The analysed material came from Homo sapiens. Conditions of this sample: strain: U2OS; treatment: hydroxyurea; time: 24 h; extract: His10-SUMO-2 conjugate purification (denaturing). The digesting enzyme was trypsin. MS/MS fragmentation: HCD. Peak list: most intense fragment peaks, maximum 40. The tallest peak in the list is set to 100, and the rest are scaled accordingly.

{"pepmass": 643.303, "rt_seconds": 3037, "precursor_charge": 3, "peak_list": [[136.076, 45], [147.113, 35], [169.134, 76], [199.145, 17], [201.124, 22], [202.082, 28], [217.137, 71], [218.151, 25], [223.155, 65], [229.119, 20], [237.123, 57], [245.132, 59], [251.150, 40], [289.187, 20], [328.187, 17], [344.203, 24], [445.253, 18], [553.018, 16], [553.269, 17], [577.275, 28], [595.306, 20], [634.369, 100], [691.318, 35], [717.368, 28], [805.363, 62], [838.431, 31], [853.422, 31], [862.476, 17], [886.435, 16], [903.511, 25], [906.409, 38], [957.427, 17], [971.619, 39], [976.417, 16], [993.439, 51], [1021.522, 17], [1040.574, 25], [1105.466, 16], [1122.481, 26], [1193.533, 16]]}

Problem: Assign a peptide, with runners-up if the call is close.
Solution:
* LMVVEYAESTNNC[+57.0215]QAAK (prob. 0.99)

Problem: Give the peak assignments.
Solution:
a(2) 217.137
y(7) 805.363
b(2) 245.132
y(9) 993.439
imm(Y) 136.076
y(8) 906.409
y(1) 147.113
y(6) 691.318
b(6)-H2O 717.368
y(5) 577.275
y(10) 1122.481
y(2) 218.151
b(3) 344.203
y(2)-NH3 201.124
int(VE) 229.119
y(3) 289.187
int(VV) 199.145
int(VVE) 328.187
y(9)-NH3 976.417
y(11) 1193.533
y(10)-NH3 1105.466